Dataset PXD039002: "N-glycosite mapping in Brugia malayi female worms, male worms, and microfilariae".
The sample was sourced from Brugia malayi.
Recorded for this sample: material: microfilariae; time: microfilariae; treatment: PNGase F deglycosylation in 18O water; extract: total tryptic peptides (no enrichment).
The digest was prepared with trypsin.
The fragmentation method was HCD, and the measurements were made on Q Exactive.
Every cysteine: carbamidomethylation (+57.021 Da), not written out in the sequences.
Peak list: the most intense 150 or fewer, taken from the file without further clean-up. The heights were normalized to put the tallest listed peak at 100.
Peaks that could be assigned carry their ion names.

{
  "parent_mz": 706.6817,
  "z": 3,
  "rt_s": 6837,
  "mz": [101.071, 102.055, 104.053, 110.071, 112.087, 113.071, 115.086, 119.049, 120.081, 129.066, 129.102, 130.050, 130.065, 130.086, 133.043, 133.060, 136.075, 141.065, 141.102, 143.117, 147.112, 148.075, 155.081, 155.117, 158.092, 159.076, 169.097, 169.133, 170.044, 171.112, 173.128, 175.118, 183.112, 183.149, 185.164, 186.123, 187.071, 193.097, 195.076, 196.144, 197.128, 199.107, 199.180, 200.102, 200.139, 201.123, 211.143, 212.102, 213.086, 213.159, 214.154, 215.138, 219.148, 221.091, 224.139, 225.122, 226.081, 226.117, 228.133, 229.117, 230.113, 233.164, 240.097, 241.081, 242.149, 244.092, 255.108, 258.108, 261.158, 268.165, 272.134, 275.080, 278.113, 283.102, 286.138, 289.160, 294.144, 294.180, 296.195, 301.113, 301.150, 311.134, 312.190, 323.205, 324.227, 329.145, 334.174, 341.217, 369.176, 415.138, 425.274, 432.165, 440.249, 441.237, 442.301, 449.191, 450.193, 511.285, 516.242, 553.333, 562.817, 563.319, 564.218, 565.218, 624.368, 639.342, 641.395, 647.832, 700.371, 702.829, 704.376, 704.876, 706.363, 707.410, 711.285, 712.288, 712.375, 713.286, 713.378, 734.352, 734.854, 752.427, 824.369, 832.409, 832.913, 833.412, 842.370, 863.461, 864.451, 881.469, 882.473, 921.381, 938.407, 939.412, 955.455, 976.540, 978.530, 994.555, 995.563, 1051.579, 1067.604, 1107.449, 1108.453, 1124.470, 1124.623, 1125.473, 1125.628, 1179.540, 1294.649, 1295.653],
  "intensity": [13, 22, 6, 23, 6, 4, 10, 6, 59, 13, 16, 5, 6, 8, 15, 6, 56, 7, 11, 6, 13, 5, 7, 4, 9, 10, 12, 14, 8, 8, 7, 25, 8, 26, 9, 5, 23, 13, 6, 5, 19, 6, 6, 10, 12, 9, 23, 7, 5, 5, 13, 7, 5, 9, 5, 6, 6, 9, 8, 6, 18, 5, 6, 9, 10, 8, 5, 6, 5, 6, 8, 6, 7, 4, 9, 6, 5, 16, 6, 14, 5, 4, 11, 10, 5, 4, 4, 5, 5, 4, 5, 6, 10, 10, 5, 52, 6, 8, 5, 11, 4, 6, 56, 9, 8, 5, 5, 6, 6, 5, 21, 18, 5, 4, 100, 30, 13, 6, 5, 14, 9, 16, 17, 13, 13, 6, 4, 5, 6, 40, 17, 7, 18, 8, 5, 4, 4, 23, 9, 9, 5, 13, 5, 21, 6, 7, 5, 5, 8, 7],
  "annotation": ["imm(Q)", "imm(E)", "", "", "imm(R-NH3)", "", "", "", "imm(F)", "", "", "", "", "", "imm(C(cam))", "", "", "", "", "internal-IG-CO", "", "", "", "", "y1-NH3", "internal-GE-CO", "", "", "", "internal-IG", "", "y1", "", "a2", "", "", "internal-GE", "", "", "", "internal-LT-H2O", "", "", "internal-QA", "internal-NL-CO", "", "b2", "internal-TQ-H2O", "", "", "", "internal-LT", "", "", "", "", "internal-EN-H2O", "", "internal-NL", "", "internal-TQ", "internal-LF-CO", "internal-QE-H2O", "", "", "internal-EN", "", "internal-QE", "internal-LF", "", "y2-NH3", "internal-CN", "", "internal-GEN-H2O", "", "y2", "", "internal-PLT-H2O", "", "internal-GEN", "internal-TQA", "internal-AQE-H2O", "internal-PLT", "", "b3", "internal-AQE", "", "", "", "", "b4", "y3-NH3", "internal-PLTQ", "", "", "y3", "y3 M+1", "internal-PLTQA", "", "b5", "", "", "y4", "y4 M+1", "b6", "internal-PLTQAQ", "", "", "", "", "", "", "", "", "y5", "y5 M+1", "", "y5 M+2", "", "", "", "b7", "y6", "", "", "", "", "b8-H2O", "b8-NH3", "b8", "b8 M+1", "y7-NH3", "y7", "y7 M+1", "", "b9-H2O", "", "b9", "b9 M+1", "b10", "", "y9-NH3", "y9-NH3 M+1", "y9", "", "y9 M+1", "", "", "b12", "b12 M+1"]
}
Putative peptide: LPLTQAQEIGENLFDCNR (99%)
Theoretical neutral mass: 2117.0212 Da; Precursor error: +1.0 ppm; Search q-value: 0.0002